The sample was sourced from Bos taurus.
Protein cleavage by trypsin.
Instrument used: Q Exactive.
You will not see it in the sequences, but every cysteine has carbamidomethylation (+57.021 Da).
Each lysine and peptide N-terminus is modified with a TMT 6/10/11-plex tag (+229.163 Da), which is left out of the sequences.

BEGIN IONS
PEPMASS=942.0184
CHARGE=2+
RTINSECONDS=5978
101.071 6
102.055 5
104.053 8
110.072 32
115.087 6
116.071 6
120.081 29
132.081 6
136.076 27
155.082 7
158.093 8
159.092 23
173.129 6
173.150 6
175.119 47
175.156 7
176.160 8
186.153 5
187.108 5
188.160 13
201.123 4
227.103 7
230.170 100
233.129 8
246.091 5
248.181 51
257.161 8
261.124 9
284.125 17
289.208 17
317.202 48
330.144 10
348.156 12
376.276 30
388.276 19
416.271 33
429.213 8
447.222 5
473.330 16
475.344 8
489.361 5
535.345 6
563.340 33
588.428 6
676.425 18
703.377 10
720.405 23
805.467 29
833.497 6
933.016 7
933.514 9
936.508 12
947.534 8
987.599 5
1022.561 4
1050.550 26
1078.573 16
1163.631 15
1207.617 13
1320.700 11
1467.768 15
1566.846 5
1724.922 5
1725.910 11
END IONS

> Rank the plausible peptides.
{"SVFLEMNIPYSVVR": "99%"}

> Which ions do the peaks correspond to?
102.055 = immonium E, 104.053 = immonium M, 120.081 = immonium F, 136.076 = immonium Y, 158.093 = y1-NH3, 175.119 = y1, 187.108 = int SV, 230.170 = cleaved tag, 233.129 = int PY-CO, 246.091 = int MN, 257.161 = y2-NH3, 261.124 = int PY, 289.208 = a1, 317.202 = b1, 330.144 = int PYS-H2O, 348.156 = int PYS, 388.276 = a2, 416.271 = b2, 447.222 = int PYSV, 535.345 = a3, 563.340 = b3, 676.425 = b4, 703.377 = y6-NH3, 720.405 = y6, 805.467 = b5, 833.497 = y7, 933.016 = prec-H2O 2+, 933.514 = prec-NH3 2+, 936.508 = b6, 947.534 = y8, 1022.561 = a7, 1050.550 = b7, 1078.573 = y9, 1163.631 = b8, 1207.617 = y10, 1320.700 = y11, 1467.768 = y12, 1566.846 = y13